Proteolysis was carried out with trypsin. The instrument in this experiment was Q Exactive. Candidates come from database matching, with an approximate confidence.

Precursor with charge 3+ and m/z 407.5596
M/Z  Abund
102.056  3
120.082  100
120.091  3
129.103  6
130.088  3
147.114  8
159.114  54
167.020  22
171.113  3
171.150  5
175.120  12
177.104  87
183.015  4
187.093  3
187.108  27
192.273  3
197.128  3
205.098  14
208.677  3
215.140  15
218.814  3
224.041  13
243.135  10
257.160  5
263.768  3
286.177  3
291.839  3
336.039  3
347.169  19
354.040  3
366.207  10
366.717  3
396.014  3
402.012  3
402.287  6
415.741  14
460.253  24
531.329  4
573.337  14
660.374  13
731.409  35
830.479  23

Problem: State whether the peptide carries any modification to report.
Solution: No modifications to list.

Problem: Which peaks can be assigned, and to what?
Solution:
m/z 147.114: y1
m/z 402.287: y3
m/z 531.329: y4
m/z 660.374: y5
m/z 731.409: y6
m/z 366.207: y6^2
m/z 830.479: y7
m/z 415.741: y7^2
m/z 205.098: b2
m/z 129.103: y1-H2O
m/z 130.088: y1-NH3
m/z 257.160: y4-H2O^2
m/z 177.104: a2
m/z 159.114: int. SV-CO
m/z 171.113: int. VA
m/z 187.108: int. SV
m/z 286.177: int. SVV
m/z 102.056: imm(E)
m/z 120.082: imm(F)

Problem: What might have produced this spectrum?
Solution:
1) GFSVVAEEVRK	0.99

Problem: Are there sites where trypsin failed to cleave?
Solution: 1, on the C-terminal side of R10.

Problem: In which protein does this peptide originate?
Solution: Methyl-accepting chemotaxis protein TlpA (tlpA, P39216), residues 510 to 520 (shared; other genes: 3).